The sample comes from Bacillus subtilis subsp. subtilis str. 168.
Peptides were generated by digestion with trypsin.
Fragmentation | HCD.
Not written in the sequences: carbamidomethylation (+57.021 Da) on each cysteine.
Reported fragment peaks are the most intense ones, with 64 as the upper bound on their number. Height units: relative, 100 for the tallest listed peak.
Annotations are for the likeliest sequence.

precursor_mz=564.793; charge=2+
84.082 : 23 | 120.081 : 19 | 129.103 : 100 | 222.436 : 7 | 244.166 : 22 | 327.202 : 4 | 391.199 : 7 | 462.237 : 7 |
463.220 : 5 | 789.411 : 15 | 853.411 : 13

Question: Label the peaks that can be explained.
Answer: y2 = 244.17, y4 = 462.24, y7 = 853.41, b3 = 391.20, y1-H2O = 129.10, y3-CH4SO = 327.20, y7-CH4SO = 789.41, int. DYIA = 463.22, imm(K-NH3) = 84.08, imm(F) = 120.08

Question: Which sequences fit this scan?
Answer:
* FKDYIAM[+15.9949]PK: 99%

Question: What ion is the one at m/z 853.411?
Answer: Ion y7 is the peak at m/z 853.411: the last 7 residues (DYIAMPK), charge 1+.

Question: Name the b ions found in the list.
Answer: b3.